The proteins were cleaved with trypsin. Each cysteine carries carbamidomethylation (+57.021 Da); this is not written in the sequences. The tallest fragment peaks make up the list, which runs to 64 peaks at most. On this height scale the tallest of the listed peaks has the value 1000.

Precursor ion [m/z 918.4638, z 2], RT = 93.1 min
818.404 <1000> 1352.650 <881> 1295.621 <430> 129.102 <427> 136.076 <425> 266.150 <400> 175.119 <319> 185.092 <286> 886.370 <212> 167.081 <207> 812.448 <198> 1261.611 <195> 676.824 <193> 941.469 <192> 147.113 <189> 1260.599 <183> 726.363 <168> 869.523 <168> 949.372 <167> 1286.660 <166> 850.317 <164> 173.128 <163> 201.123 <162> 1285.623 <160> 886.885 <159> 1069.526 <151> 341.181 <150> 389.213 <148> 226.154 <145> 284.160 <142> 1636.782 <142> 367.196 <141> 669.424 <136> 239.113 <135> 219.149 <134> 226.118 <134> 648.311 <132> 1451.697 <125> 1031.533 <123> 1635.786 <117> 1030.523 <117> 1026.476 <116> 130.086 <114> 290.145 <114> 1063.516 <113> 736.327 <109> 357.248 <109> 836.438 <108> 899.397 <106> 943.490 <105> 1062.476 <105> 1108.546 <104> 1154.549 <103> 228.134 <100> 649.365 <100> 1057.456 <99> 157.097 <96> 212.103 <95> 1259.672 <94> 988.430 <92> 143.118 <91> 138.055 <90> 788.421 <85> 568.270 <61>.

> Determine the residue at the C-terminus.
R, arginine.

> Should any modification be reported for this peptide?
No.

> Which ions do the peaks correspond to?
internal-VG-CO at 129.10, Y immonium at 136.08, internal-VG at 157.10, internal-PS-H2O at 167.08, a(2) at 173.13, y(1) at 175.12, internal-PS at 185.09, b(2) at 201.12, internal-PSV-H2O at 266.15, internal-PSV at 284.16, y(2) at 290.15, internal-PSVG at 341.18, b(4)-H2O at 367.20, y(3) at 389.21, y(10)^2+ at 648.31, y(5) at 649.37, y(11)^2+ at 676.82, y(12)^2+ at 726.36, y(14)^2+ at 818.40, y(7) at 941.47, y(8) at 1069.53, y(10) at 1295.62, y(11) at 1352.65, y(12) at 1451.70, y(14) at 1635.79, y(14) isotope at 1636.78

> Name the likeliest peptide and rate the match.
VTPSVGPEQEYFIVDR
Probability: 99%

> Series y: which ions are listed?
y1, y2, y3, y5, y7, y8, y10, y11, y12 and y14.

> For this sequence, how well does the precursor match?
Computed m/z 918.4623, giving +1.6 ppm error.